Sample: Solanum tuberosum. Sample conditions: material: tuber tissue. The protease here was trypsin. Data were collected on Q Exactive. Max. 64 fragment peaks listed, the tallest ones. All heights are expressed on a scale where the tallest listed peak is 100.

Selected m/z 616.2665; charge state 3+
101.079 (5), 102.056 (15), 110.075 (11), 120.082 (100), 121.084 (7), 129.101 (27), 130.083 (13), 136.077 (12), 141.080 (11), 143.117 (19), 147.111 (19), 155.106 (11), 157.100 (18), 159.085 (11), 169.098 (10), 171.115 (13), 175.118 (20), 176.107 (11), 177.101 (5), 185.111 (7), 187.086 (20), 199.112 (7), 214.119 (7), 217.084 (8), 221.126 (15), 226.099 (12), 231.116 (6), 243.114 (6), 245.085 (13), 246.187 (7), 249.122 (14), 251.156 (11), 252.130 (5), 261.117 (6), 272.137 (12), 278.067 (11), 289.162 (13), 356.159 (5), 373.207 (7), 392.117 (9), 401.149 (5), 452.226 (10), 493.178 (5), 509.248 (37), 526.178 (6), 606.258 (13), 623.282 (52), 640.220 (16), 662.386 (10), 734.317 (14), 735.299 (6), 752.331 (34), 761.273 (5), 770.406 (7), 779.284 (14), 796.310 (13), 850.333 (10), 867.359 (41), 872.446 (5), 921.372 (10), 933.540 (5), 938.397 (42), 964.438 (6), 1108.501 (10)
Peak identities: {"175.118": "y1 +R", "289.162": "y2 +N", "452.226": "y3 +Y", "509.248": "y4 +G", "623.282": "y5 +N", "752.331": "y6 +E", "867.359": "y7 +D", "938.397": "y8 +A", "1108.501": "y10 +GI", "249.122": "b2 +FT", "526.178": "b4 +C[Methylthio]Q", "640.220": "b5 +N", "796.310": "b7 +VG", "272.137": "y2-NH3", "606.258": "y5-NH3", "734.317": "y6-H2O", "735.299": "y6-NH3", "850.333": "y7-NH3", "921.372": "y8-NH3", "231.116": "b2-H2O", "779.284": "b7-NH3", "221.126": "a2", "214.119": "internal NV", "102.056": "imm E", "120.082": "imm F", "136.077": "imm Y", "121.084": "imm F iso1"}
Top hit: FTC[Methylthio]QNVGIADENGYNR (prob. 99%)
Mods: methylthio (MMTS) blocking on C3; Calculated mass: 1845.7774 Da; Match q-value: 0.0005; Precursor neutral mass: 1845.778 Da; Residues the ladder does not order: F1-T2, C3-Q4